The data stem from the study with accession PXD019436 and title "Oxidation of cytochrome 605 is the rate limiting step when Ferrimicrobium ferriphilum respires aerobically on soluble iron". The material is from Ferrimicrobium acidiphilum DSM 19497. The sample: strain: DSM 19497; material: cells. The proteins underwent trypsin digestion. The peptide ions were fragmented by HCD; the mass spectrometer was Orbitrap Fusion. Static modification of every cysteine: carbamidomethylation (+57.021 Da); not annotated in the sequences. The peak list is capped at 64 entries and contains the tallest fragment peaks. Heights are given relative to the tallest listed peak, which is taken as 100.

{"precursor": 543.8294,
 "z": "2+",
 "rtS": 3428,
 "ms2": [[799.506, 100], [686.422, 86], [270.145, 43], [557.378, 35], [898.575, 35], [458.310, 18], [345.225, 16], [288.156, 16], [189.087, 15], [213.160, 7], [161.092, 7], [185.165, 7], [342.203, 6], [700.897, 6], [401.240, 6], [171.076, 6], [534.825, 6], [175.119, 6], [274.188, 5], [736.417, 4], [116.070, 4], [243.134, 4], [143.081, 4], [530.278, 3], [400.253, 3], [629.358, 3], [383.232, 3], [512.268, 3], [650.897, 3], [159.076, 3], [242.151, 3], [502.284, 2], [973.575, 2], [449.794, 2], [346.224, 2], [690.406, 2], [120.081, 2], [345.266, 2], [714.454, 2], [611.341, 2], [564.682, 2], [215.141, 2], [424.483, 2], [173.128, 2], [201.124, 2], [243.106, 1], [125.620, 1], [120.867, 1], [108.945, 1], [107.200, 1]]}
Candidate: STVLEVLAVR, 99%
Mods: none
Formula: C48H87N13O15
Theoretical neutral mass: 1085.6445 Da
Precursor error: -0.2 ppm
Intensity explained: 89%
Source protein: Trigger factor (tig, A0A0D8FY46)
Species: Ferrimicrobium acidiphilum
Fragment annotation: a2 at 161.092; b2-18 at 171.076; int. TV-28 at 173.128; y1 at 175.119; int. VL-28 at 185.165; b2 at 189.087; int. TV at 201.124; int. VL at 213.160; int. LE-28 at 215.141; int. LE at 243.134; b3-18 at 270.145; y2 at 274.188; b3 at 288.156; int. VLE at 342.203; y3 at 345.225; b4-18 at 383.232; y7^2 at 400.253; b4 at 401.240; y8^2 at 449.794; y4 at 458.310; b5-18 at 512.268; parent-18^2 at 534.825; y5 at 557.378; b6-18 at 611.341; b6 at 629.358; y6 at 686.422; y7 at 799.506; y8 at 898.575